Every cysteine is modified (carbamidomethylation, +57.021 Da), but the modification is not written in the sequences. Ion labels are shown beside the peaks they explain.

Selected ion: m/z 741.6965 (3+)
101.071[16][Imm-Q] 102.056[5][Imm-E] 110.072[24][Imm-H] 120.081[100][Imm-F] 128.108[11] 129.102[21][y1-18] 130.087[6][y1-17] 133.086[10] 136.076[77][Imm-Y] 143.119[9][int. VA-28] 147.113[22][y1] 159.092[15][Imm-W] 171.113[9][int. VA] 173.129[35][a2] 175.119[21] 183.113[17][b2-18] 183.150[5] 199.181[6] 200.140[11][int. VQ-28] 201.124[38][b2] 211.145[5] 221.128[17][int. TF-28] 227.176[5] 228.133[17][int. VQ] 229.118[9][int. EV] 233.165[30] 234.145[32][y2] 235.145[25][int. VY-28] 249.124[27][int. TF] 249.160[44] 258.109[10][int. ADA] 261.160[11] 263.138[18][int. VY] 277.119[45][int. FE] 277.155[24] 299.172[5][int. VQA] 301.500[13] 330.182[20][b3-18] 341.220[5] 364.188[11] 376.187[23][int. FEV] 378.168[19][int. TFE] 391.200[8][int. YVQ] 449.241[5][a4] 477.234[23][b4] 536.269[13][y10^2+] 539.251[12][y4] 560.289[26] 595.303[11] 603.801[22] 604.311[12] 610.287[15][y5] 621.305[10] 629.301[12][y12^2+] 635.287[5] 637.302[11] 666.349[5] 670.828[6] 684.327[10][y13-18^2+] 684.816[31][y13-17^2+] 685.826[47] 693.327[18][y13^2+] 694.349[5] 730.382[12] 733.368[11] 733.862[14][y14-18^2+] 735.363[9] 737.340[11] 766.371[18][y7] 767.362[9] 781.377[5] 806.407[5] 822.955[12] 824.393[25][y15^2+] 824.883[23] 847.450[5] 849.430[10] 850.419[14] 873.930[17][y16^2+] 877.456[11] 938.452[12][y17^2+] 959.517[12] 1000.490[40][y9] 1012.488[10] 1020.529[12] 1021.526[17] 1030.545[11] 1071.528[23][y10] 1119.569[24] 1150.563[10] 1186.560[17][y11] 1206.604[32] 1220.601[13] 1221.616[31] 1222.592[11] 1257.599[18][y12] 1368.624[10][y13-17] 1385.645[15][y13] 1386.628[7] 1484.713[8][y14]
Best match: VTFEVYVQADAPHGVAW[+3.9949]DSK
P(correct): 0.90
Modifications: oxidation to kynurenine on W17 | Mass error: +1.5 ppm | Matched intensity: 60% | Bonds covered: 15 of 19 | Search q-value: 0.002 | Order not shown by the fragments: V1-T2, P12-H13, G14-V15, W17-D18

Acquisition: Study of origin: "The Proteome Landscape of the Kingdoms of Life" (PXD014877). Sample details: organism: Gallus gallus; fraction: high-pH fraction 7. The digesting enzyme was trypsin. Acquisition: HCD on Q Exactive.